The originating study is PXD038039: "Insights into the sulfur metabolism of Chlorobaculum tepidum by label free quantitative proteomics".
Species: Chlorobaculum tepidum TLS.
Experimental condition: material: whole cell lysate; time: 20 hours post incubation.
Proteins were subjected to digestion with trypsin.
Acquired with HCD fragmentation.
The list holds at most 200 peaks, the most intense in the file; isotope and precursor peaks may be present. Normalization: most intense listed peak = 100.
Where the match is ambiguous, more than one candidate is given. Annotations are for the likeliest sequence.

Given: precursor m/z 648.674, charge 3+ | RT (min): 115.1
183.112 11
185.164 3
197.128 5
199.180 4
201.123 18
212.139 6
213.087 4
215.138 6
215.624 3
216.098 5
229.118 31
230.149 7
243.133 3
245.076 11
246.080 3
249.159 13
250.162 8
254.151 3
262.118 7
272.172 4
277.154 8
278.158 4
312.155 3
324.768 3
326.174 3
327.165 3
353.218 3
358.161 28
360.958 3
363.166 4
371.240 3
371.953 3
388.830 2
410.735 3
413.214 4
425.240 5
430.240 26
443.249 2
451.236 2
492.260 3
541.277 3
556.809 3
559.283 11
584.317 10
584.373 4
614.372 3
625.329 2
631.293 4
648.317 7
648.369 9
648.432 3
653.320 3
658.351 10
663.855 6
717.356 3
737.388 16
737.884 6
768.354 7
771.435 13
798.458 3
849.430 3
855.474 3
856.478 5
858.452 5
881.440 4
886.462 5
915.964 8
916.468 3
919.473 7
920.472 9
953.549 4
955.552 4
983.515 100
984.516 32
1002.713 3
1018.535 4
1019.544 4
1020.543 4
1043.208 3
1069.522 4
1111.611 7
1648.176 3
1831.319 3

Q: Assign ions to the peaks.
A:
a2: 201.123
int. TK-H2O: 212.139
int. PD: 213.087
int. EI-CO: 215.138
y4^2+: 215.624
int. NT: 216.098
b2: 229.118
int. TK: 230.149
int. EI: 243.133
int. DE: 245.076
int. DE M+1: 246.080
int. FN: 262.118
b3: 358.161
int. FNT: 363.166
y4-NH3: 413.214
int. PDIV: 425.240
y4: 430.240
y9^2+: 492.260
y5-H2O: 541.277
y5: 559.283
y6: 658.351
y12^2+: 663.855
y13^2+: 737.388
y13^2+ M+1: 737.884
y7: 771.435
y15^2+: 858.452
y8: 886.462
y16^2+: 915.964
y16^2+ M+1: 916.468
y9: 983.515
y9 M+1: 984.516
y10: 1111.611

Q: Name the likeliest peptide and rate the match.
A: LDEIFNTKPDIVEPASR
Est. probability: 99%